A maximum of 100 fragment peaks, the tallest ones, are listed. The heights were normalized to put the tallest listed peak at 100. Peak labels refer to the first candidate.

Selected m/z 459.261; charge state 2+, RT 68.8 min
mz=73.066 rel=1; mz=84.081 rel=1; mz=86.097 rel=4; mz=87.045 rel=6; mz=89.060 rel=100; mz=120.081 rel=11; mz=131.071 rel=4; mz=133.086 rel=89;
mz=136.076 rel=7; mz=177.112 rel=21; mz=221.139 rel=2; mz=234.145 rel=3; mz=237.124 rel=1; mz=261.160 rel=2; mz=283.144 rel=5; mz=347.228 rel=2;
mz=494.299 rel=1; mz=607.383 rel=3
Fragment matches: 234.145 [y2+], 347.228 [y3+], 494.299 [y4+], 607.383 [y5+], 283.144 [a2+], 84.081 [imm(K-NH3)], 86.097 [imm(L/I)], 120.081 [imm(F)], 136.076 [imm(Y)]
Peptide call: YFLFLSK
Confidence: strong, 90%
Not ruled out: none close
Molecular formula: C48H68N8O10
Explained intensity: 14%
Protein's organism: Plasmodium falciparum

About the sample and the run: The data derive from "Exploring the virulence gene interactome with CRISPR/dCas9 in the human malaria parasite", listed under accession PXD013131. In terms of species, the sample is from Plasmodium falciparum 3D7. Sample details: strain: 3D7. The protein sample was treated with trypsin for digestion. Instrument: Q Exactive HF-X; fragmentation: HCD.